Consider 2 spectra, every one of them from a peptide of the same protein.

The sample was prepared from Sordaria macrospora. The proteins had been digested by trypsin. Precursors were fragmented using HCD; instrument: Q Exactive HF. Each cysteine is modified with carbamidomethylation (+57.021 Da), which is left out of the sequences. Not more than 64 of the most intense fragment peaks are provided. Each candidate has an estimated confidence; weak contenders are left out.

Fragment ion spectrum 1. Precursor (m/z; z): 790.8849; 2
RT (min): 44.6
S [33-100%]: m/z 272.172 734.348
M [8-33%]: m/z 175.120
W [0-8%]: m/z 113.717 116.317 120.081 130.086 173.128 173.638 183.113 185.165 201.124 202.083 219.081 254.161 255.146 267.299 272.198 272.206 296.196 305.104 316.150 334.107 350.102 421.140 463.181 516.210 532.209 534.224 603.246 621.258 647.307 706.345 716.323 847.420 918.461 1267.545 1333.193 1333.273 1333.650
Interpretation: LSLSDM(ox)AIPYSDPR, very strong
Identified fragments: a2 at 173.13, y1 at 175.12, b2-H2O at 183.11, b2 at 201.12, int. M(ox)A at 219.08, y2-H2O at 254.16, y2-NH3 at 255.15, y2 at 272.17, b3-H2O at 296.20, int. LSD at 316.15, int. DM(ox)A at 334.11, int. SDM(ox) at 350.10, int. SDM(ox)A at 421.14, int. PYSD at 463.18, a7 at 706.35, b7-H2O at 716.32, b7 at 734.35, b8 at 847.42, y8 at 918.46, y11 at 1267.55

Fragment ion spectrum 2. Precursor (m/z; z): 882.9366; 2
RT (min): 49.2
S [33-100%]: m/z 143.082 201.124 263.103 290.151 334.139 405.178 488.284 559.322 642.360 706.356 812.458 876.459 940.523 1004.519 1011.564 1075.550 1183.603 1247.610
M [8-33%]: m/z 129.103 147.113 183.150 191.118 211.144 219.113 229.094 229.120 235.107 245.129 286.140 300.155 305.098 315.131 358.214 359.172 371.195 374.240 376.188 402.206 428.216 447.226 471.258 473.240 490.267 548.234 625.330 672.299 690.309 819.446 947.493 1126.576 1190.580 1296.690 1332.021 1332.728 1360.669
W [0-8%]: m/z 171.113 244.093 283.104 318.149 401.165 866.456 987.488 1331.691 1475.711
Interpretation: AAFDLGDAGAGIM(ox)ANNLK, very strong
Identified fragments: y1-H2O at 129.10, b2 at 143.08, y1 at 147.11, int. LG at 171.11, int. AF-CO at 191.12, int. DL-CO at 201.12, int. AF at 219.11, int. NN at 229.09, int. DL at 229.12, int. FD-CO at 235.11, int. GDA at 244.09, int. FD at 263.10, int. DLG at 286.14, b3 at 290.15, int. DAGA at 315.13, int. GIM(ox) at 318.15, int. AFD at 334.14, y3 at 374.24, int. FDL at 376.19, int. DLGD at 401.17, b4 at 405.18, int. AFDL at 447.23, y4-NH3 at 471.26, y4 at 488.28, y5 at 559.32, y6-CH4SO at 642.36, b7-H2O at 672.30, b7 at 690.31, y6 at 706.36, y8-CH4SO at 812.46, y7 at 819.45, y8 at 876.46, y10-CH4SO at 940.52, y9 at 947.49, y10-NH3 at 987.49, y10 at 1004.52, y11-CH4SO at 1011.56, y11 at 1075.55, y13-CH4SO at 1183.60, y12 at 1190.58, y13 at 1247.61, y14-CH4SO at 1296.69, y14 at 1360.67, y15 at 1475.71

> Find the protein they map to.
Amine oxidase (SMACR_08598, A0A8S8ZVK4).

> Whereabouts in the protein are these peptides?
LSLSDMAIPYSDPR (334-347), AAFDLGDAGAGIMANNLK (354-371).

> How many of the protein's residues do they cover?
Coverage by residue: 32 of 786 (4%).